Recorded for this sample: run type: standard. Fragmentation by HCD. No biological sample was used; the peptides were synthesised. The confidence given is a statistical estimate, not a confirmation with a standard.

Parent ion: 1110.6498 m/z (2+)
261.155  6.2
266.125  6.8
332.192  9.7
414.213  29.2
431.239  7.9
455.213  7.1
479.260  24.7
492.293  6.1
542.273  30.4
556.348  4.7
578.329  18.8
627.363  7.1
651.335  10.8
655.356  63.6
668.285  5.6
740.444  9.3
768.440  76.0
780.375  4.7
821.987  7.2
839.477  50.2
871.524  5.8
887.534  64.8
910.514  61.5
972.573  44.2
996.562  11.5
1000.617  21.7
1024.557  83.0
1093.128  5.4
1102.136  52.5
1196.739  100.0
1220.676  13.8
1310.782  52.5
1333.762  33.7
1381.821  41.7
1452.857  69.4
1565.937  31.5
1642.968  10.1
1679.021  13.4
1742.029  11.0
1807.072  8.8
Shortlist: {"YLHQLIAANPVLPLVVFANK": "99%"}
PTMs: none
Molecular formula: C107H170N26O25
Calculated monoisotopic mass: 2219.2830 Da
Precursor mass error: +0.9 ppm
Share of listed intensity explained: 96%
Bonds covered: 14 of 19
Annotation:
261.155  6.2 <y2>
266.125  6.8 <int HQ>
332.192  9.7 <y3>
414.213  29.2 <b3>
431.239  7.9 <unassigned>
455.213  7.1 <unassigned>
479.260  24.7 <y4>
492.293  6.1 <int LHQL>
542.273  30.4 <b4>
556.348  4.7 <int PLVVF>
578.329  18.8 <y5>
627.363  7.1 <a5>
651.335  10.8 <unassigned>
655.356  63.6 <b5>
668.285  5.6 <unassigned>
740.444  9.3 <a6>
768.440  76.0 <b6>
780.375  4.7 <unassigned>
821.987  7.2 <b15^2+>
839.477  50.2 <b7>
871.524  5.8 <b16^2+>
887.534  64.8 <y8>
910.514  61.5 <b8>
972.573  44.2 <y18^2+>
996.562  11.5 <a9>
1000.617  21.7 <y9>
1024.557  83.0 <b9>
1093.128  5.4 <unassigned>
1102.136  52.5 <parent-NH3^2+>
1196.739  100.0 <y11>
1220.676  13.8 <b11>
1310.782  52.5 <y12>
1333.762  33.7 <b12>
1381.821  41.7 <y13>
1452.857  69.4 <y14>
1565.937  31.5 <y15>
1642.968  10.1 <b15>
1679.021  13.4 <y16>
1742.029  11.0 <b16>
1807.072  8.8 <y17>